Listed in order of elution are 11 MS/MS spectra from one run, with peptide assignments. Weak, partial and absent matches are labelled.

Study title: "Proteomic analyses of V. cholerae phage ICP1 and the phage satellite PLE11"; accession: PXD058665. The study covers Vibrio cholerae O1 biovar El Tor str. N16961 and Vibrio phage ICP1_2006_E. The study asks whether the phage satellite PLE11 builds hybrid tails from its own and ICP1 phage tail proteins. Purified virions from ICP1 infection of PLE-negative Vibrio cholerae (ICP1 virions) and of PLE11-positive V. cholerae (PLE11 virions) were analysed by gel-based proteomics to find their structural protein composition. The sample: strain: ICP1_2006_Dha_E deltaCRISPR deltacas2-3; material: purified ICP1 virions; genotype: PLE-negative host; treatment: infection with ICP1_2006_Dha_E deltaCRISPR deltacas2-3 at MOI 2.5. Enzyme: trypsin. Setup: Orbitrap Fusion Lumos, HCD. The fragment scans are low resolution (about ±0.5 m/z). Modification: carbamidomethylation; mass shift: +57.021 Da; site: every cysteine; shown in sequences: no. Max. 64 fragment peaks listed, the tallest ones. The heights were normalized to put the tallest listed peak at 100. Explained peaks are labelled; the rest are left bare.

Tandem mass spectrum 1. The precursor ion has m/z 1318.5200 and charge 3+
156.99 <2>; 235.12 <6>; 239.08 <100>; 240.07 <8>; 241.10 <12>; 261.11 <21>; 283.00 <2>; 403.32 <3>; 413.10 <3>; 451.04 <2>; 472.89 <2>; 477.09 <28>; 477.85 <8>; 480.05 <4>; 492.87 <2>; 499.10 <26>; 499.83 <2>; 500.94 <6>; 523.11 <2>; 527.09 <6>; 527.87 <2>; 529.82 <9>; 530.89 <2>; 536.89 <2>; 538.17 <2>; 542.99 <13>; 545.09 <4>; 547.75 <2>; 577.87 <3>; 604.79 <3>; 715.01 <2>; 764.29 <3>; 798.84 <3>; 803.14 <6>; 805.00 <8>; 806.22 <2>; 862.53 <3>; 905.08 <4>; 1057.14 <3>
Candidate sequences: no confident match

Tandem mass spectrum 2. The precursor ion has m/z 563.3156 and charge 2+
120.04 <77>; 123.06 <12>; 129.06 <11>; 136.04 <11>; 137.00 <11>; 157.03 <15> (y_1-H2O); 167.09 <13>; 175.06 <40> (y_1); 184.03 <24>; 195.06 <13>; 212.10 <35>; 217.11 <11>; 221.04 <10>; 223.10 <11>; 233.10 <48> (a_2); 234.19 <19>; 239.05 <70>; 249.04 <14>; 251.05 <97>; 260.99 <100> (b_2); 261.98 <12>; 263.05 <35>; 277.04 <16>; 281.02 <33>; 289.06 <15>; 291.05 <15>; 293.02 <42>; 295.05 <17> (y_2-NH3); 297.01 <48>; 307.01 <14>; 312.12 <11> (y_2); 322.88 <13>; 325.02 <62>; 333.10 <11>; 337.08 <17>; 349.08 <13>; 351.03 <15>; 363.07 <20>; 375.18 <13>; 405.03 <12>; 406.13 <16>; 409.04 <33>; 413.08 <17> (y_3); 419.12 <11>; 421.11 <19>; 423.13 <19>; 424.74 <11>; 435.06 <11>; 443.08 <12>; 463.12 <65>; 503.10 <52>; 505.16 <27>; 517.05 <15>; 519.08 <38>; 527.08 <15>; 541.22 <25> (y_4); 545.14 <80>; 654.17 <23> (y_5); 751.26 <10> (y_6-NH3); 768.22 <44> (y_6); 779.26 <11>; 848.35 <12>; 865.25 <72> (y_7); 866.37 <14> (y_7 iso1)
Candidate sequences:
- FLPNLQTHR: 98%

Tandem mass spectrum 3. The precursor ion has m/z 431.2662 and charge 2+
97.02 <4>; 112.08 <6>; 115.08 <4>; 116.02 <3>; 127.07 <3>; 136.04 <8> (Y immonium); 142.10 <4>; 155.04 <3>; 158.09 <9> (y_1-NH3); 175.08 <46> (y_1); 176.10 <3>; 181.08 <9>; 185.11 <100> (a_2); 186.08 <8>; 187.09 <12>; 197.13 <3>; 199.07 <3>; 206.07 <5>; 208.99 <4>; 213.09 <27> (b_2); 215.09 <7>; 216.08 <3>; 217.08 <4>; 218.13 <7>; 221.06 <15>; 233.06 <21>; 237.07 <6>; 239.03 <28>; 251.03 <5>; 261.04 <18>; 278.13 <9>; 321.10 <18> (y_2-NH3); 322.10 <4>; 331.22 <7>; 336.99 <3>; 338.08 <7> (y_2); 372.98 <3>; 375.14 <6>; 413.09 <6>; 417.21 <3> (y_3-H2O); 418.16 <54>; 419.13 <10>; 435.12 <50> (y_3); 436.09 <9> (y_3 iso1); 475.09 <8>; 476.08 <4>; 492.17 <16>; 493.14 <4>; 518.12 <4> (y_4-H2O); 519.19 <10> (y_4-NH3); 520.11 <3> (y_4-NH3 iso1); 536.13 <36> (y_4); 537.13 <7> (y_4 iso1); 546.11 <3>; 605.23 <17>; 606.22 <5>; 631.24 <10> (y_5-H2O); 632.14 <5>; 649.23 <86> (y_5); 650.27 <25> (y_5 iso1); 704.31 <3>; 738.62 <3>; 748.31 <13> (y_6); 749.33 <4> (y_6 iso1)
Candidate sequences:
- LVITPYR: 98%

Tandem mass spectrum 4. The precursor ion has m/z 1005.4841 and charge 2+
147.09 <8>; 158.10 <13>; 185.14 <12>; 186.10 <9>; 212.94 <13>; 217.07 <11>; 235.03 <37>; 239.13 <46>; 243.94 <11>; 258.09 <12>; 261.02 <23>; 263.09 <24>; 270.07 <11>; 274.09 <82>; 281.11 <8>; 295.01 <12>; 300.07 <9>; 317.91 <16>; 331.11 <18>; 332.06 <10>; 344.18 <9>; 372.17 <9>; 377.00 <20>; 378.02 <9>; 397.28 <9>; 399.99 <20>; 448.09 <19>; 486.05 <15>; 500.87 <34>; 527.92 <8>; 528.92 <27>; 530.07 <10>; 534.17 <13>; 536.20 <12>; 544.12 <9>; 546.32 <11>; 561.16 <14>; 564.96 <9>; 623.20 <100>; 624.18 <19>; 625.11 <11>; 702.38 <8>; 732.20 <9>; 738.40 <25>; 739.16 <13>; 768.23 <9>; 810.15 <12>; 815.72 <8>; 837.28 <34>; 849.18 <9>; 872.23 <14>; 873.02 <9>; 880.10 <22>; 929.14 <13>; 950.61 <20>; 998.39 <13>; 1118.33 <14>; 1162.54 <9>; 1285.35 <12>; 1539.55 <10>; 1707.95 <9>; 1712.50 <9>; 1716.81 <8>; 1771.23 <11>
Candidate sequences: unknown

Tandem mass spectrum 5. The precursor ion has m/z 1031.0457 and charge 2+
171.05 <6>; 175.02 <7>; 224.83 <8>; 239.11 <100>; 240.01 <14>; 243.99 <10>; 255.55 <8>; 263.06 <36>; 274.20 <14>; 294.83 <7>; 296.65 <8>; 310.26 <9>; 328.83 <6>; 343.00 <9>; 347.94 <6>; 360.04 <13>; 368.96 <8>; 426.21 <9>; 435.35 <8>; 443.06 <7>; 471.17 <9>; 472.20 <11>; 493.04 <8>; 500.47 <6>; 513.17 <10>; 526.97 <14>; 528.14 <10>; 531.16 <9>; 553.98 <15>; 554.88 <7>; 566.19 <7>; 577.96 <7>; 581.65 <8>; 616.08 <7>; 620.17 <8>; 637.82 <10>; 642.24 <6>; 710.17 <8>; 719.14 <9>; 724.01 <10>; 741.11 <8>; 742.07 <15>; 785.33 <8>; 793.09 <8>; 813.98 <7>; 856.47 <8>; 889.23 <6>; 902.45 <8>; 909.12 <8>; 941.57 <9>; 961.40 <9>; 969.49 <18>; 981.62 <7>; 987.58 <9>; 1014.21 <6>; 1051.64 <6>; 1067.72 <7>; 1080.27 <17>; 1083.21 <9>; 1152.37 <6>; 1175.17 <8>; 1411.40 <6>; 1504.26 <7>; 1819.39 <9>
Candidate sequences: none found

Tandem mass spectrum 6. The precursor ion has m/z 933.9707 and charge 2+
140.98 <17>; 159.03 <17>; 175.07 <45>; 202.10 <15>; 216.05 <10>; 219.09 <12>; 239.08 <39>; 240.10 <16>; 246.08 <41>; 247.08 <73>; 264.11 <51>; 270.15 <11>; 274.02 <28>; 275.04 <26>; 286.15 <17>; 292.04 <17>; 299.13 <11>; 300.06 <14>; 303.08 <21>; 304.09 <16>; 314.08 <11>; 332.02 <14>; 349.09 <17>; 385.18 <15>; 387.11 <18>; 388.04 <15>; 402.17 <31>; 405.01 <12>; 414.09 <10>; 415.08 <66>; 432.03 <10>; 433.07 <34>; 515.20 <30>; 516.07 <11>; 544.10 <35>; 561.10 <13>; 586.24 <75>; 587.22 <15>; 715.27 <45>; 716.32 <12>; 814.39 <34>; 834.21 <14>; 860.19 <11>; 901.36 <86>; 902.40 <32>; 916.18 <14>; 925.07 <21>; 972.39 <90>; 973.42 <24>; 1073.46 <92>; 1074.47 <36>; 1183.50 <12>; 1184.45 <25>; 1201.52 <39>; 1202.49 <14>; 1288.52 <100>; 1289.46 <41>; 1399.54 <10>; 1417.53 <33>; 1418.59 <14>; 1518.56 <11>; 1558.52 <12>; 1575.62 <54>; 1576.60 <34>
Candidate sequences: unassigned

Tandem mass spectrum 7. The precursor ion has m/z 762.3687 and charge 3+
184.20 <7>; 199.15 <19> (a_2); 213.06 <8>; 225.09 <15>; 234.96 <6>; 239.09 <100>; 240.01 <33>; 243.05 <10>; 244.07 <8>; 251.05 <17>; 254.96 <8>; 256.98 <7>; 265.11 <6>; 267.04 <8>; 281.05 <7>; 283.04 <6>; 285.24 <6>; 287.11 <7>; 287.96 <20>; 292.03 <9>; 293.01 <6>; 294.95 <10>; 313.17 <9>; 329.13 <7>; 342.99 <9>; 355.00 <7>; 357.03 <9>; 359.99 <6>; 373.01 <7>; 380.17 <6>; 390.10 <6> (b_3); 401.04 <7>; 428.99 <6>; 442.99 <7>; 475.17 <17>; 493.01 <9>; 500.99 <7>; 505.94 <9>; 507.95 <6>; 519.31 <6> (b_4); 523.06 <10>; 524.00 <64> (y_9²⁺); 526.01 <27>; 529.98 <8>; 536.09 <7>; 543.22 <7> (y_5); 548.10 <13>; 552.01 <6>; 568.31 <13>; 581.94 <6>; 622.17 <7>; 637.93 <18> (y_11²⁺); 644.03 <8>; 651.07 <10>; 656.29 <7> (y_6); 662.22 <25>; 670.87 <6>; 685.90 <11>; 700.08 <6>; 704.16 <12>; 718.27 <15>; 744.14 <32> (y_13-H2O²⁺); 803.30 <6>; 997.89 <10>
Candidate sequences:
- LIYEM[+15.9949]DDDARDEFLGLTPR: 55%

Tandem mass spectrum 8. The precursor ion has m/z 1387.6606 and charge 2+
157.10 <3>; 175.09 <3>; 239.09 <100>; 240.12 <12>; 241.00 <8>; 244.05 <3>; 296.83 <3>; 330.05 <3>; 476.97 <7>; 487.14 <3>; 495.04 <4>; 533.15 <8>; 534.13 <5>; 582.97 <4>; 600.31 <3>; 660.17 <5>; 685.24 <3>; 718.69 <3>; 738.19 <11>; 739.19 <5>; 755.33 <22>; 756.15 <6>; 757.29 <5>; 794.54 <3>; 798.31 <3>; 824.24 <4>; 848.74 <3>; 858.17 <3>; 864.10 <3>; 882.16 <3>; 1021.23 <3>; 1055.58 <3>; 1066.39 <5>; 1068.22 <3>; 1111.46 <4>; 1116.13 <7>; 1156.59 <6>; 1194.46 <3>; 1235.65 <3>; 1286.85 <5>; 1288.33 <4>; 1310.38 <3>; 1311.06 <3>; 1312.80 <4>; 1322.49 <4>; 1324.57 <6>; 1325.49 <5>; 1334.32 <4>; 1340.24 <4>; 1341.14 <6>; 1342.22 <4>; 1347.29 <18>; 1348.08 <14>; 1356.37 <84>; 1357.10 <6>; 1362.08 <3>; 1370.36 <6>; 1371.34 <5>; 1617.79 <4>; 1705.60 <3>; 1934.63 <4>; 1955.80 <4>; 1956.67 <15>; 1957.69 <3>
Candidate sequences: unknown

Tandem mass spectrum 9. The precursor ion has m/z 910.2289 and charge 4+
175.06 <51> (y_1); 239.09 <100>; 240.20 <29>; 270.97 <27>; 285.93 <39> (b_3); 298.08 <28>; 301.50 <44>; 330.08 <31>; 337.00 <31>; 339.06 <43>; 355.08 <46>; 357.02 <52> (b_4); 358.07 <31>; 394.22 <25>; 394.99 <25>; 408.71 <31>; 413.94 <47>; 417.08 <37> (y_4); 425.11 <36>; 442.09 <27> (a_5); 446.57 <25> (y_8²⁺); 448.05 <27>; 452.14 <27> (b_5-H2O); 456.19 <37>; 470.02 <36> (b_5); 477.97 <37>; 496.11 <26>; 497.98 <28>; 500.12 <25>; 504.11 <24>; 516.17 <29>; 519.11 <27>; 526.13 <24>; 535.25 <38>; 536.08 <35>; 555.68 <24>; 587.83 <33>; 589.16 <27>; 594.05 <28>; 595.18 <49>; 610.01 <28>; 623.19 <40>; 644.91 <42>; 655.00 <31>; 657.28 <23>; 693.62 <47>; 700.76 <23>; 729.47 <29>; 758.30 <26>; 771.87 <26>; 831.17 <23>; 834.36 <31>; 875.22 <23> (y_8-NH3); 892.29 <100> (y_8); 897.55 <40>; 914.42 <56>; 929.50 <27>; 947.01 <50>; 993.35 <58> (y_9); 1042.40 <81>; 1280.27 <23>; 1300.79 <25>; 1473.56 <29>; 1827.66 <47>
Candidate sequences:
- GDLALPSSLGFFEIEGLPQENGFIITNM[+15.9949]TLGGKR: 90%

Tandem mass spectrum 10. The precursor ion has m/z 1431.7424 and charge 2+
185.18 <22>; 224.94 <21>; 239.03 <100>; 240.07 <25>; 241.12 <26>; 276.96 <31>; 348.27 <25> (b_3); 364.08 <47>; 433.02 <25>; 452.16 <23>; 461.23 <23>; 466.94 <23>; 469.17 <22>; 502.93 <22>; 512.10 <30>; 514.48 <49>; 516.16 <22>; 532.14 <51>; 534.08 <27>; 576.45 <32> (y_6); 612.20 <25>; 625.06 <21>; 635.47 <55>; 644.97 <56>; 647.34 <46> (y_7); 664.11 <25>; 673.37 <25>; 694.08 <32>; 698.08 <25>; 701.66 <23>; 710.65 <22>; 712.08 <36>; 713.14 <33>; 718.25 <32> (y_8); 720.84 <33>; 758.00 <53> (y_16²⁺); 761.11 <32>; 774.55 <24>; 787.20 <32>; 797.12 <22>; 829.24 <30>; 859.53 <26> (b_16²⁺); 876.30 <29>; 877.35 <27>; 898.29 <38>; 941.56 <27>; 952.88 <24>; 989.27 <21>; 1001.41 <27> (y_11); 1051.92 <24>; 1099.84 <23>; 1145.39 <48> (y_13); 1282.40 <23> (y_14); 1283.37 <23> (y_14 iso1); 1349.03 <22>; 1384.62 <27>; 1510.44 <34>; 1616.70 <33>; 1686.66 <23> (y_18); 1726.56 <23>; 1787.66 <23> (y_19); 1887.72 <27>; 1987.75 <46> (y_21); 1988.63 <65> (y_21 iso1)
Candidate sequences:
- LSM[+15.9949]ESVLVTVTATMTHGSALVAAGTEAAK: 75%
- LSMESVLVTVTATM[+15.9949]THGSALVAAGTEAAK: 15%
Same sequence; the site is what is uncertain.

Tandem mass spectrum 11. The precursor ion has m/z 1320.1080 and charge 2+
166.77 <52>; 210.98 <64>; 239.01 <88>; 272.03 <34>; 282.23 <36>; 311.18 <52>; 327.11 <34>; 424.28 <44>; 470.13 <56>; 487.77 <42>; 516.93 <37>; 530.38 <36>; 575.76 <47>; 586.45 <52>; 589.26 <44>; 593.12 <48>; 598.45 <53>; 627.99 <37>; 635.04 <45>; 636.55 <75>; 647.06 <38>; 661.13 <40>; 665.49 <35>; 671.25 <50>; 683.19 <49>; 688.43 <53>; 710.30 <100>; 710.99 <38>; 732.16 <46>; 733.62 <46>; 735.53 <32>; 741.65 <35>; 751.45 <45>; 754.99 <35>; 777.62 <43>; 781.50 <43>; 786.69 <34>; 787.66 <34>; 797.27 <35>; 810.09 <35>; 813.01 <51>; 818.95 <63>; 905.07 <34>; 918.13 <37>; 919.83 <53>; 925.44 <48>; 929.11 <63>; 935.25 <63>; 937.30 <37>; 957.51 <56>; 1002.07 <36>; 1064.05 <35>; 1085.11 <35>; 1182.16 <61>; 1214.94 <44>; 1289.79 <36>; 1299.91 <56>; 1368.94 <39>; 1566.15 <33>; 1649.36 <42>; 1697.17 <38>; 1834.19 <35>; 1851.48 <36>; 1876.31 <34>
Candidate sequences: unassigned